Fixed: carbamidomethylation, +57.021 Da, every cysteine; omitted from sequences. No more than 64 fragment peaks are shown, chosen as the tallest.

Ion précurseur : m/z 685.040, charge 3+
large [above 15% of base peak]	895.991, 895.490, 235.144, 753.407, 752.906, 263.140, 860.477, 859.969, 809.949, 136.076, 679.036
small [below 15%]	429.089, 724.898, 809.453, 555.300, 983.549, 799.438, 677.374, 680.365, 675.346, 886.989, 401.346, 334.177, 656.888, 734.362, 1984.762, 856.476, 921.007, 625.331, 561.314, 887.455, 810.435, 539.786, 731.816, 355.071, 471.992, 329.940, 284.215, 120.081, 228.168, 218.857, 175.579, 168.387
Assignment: YVATLGVEVHPLVFHTNR picked at isotope +1
Conf.: uncertain
Close rivals: YVATLGVEVHPLVFHTN(+0.98)R - outside chance
The extra dalton could be deamidation or an isotope peak.
Organism: Homo sapiens
Fragment ions (top candidate): 895.991 = y16 2+ iso1, 895.490 = y16 2+, 235.144 = a2, 753.407 = y13 2+ iso1, 752.906 = y13 2+, 263.140 = b2, 860.477 = y15 2+ iso1, 859.969 = y15 2+, 809.949 = y14 2+ iso1, 136.076 = Imm-Y, 679.036 = prec-NH3 3+, 809.453 = y14 2+, 983.549 = y8, 334.177 = b3, 120.081 = Imm-F

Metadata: The sample derives from Homo sapiens. The sample was digested using trypsin. Precursors were fragmented using HCD.